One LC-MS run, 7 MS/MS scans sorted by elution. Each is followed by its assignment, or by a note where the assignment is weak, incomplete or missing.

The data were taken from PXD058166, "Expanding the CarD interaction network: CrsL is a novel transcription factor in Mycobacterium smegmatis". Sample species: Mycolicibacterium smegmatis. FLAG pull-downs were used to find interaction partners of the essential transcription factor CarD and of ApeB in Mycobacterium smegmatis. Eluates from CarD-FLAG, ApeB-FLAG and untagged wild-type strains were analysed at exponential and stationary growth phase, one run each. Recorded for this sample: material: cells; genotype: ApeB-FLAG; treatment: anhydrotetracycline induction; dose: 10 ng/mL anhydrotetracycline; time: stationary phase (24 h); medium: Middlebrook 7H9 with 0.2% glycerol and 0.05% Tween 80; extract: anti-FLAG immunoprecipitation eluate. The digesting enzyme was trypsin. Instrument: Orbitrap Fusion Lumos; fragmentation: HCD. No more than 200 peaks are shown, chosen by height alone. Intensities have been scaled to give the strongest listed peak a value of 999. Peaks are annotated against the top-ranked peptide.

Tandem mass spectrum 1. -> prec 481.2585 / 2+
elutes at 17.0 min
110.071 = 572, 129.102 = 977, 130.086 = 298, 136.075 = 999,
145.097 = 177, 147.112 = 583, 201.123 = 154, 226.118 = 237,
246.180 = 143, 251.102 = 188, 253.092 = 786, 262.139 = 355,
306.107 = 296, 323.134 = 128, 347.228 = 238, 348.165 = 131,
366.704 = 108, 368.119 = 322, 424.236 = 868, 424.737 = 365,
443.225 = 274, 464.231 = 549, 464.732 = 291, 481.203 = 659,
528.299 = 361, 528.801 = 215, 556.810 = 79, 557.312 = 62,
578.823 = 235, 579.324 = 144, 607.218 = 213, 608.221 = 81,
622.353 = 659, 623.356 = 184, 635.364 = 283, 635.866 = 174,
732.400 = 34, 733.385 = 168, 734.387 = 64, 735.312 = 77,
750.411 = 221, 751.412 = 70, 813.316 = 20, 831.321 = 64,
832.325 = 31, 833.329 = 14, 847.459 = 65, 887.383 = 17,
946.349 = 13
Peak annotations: 147.11 y1; 246.18 y2; 347.23 y3; 622.35 y5; 750.41 y6; 847.46 y7; 424.24 y7++; 129.10 y1-H2O; 130.09 y1-NH3; 732.40 y6-H2O; 733.39 y6-NH3; 366.70 y6-H2O++; 323.13 b3-NH3; 424.74 y7++ M+1; 623.36 y5 M+1; 734.39 y6-NH3 M+1; 751.41 y6 M+1
Candidates:
1. NPQFQTVK (confidence 0.99)
Modified residues: none
Monoisotopic mass: 960.5029 Da
Precursor error: -0.5 ppm
Taxon: Mycolicibacterium smegmatis

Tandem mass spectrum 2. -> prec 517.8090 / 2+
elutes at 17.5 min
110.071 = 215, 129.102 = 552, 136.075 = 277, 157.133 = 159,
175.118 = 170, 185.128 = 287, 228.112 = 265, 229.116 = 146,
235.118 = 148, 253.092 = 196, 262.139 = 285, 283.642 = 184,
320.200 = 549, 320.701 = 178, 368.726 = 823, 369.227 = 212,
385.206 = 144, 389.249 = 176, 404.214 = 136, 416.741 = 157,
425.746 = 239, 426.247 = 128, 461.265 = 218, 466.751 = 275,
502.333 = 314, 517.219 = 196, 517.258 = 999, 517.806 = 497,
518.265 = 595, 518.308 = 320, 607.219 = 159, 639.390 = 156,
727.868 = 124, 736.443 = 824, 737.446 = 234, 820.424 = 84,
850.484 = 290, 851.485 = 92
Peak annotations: 175.12 y1; 389.25 y3; 502.33 y4; 639.39 y5; 320.20 y5++; 736.44 y6; 368.73 y6++; 850.48 y7; 425.75 y7++; 461.27 y8++; 185.13 b2; 416.74 y7-H2O++; 157.13 a2; 517.81 parent++; 235.12 int(PH); 110.07 imm(H); 320.70 y5++ M+1; 369.23 y6++ M+1; 426.25 y7++ M+1; 518.31 parent++ M+1; 737.45 y6 M+1; 851.49 y7 M+1
Candidates:
1. LANPHIITR (confidence 0.99)
Modified residues: none
Monoisotopic mass: 1033.6033 Da
Precursor error: +0.2 ppm
Taxon: Mycolicibacterium smegmatis

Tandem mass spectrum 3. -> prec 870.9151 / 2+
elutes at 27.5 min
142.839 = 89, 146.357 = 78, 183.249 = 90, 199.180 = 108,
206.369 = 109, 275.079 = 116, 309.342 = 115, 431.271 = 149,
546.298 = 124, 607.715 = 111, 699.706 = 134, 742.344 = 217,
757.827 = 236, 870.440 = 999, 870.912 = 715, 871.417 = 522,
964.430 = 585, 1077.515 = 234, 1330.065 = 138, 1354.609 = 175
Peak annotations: 431.27 y3; 546.30 y4; 964.43 y8; 1077.52 y9; 1354.61 y11; 757.83 y12++; 199.18 a2; 870.91 parent++; 275.08 int(C(+57.02)N); 871.42 parent++ M+1
Candidates:
1. ILC(+57.02)NYLSTDDDRQK (confidence 0.90)
Modified residues: carbamidomethylation on C3
Monoisotopic mass: 1739.8148 Da
Precursor error: +0.5 ppm
Taxon: Mycolicibacterium smegmatis

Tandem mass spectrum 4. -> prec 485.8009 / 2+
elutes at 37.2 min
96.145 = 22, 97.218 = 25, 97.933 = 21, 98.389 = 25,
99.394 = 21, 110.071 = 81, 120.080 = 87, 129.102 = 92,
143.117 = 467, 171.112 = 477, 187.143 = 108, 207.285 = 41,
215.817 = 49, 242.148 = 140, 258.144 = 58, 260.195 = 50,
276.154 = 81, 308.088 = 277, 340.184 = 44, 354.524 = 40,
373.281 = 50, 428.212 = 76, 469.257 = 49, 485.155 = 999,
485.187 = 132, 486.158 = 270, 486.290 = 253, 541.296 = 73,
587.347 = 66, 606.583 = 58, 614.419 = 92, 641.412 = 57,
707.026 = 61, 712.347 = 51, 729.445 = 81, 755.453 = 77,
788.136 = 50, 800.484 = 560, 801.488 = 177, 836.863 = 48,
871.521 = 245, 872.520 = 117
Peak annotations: 260.20 y2; 373.28 y3; 614.42 y5; 729.45 y6; 800.48 y7; 871.52 y8; 171.11 b2; 242.15 b3; 129.10 y1-H2O; 143.12 a2; 428.21 int(ADLQ); 801.49 y7 M+1; 872.52 y8 M+1
Candidates:
1. VAADLQILK (confidence 0.99)
Modified residues: none
Monoisotopic mass: 969.5859 Da
Precursor error: +1.4 ppm
Taxon: Mycolicibacterium smegmatis

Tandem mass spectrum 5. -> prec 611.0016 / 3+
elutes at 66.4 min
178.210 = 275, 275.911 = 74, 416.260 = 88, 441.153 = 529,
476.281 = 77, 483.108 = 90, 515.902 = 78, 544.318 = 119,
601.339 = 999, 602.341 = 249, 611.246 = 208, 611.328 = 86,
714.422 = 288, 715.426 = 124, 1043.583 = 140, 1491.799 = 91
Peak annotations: 416.26 y3; 544.32 y4; 601.34 y5; 714.42 y6; 1043.58 y9; 602.34 y5 M+1; 715.43 y6 M+1
Candidates:
1. ATSGVATTVTDLLGQLQR (confidence 0.90)
Modified residues: none
Monoisotopic mass: 1829.9847 Da
Precursor error: -0.9 ppm

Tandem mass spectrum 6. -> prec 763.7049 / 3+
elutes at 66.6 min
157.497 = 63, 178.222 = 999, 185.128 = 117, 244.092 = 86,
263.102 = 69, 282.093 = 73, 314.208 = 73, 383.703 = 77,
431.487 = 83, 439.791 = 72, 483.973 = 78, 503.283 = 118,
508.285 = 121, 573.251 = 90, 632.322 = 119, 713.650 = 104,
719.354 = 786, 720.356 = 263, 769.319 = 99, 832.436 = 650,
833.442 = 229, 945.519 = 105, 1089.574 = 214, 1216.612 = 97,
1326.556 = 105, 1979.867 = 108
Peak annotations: 503.28 y4; 632.32 y5; 719.35 y6; 832.44 y7; 945.52 y8; 1089.57 y10; 185.13 b2; 1326.56 b13-H2O; 244.09 int(DQ); 263.10 int(DF); 314.21 int(SLI); 720.36 y6 M+1; 833.44 y7 M+1
Candidates:
1. LAATYDFTADMGSLISEDQIK (confidence 0.90)
Modified residues: none
Monoisotopic mass: 2288.0882 Da
Precursor error: +2.0 ppm
Taxon: Mycolicibacterium smegmatis

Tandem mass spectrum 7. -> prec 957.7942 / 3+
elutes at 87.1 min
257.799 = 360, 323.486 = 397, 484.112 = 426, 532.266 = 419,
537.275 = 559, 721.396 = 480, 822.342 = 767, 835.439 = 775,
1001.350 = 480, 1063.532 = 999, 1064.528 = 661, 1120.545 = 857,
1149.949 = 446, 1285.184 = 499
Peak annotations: 537.28 y4; 721.40 y6; 835.44 y7; 1063.53 y9; 532.27 y9++; 1120.55 y10; 822.34 int(PDFWEF); 1064.53 y9 M+1
Candidates:
1. LMPDFWEFPTVSMGLGPMNAIYQAR (confidence 0.60)
2. another sequence or form (confidence 0.40)